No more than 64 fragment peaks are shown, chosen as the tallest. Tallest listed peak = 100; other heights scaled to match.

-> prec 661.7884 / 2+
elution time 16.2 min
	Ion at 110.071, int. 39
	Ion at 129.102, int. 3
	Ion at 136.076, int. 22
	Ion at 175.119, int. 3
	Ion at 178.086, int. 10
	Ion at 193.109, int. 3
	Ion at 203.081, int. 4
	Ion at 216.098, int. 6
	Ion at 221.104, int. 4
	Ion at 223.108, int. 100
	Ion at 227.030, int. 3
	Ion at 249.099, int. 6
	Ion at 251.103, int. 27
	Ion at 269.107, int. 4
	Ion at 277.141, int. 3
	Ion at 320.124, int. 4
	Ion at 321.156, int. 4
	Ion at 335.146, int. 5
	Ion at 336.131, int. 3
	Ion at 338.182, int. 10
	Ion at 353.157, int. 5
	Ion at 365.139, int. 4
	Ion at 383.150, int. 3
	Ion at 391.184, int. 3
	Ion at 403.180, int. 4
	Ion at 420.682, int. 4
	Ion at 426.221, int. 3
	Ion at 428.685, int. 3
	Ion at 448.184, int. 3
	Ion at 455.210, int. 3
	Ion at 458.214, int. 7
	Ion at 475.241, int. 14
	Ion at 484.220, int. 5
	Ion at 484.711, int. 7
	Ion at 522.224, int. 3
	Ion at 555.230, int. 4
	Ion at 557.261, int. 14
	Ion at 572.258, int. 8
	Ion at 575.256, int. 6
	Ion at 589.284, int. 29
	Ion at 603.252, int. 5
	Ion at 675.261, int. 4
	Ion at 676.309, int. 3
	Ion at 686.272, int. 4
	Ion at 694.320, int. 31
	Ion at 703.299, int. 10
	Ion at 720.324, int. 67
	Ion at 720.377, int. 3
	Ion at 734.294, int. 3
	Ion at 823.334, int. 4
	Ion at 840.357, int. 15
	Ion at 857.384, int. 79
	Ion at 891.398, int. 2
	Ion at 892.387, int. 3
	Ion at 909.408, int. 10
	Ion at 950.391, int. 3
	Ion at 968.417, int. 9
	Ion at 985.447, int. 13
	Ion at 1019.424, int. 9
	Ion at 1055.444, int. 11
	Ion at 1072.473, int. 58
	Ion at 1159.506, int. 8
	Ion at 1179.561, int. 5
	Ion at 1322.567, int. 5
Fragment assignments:
| m/z | ion |
|---|---|
| 338.18 | y2 +RY |
| 475.24 | y3 +H |
| 589.28 | y4 +N |
| 720.32 | y5 +M |
| 857.38 | y6 +H |
| 985.45 | y7 +Q |
| 1072.47 | y8 +S |
| 251.10 | b2 +SY |
| 603.25 | b5 +SQH |
| 734.29 | b6 +M |
| 321.16 | y2-NH3 |
| 458.21 | y3-NH3 |
| 572.26 | y4-NH3 |
| 703.30 | y5-NH3 |
| 840.36 | y6-NH3 |
| 420.68 | y6-NH3++ |
| 968.42 | y7-NH3 |
| 484.71 | y7-NH3++ |
| 1055.44 | y8-NH3 |
| 320.12 | b3-H2O |
| 448.18 | b4-H2O |
| 223.11 | a2 |
| 575.26 | a5 |
| 1322.57 | precursor |
| 216.10 | internal SQ |
| 269.11 | internal HM |
| 335.15 | internal SQH-H2O |
| 353.16 | internal SQH |
| 383.15 | internal HMN |
| 110.07 | H immonium |
| 136.08 | Y immonium |
Call: SYSQHMNHRY - high
Modifications: none; Molecular formula: C56H79N19O17S; Theoretical neutral mass: 1321.5622 Da; Intensity explained: 77%; Backbone bonds with an ion: 7 of 9; Measured neutral mass: 1321.562 Da; Residues the ladder does not order: S1-Y2, R9-Y10

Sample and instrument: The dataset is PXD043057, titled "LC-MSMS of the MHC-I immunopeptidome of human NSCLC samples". Sample source (organism): Homo sapiens. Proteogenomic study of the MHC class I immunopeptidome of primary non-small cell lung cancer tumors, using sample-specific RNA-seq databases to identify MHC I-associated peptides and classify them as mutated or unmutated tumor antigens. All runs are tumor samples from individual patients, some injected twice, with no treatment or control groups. No digest: the peptides were measured without adding a protease. Recorded on orbitrap.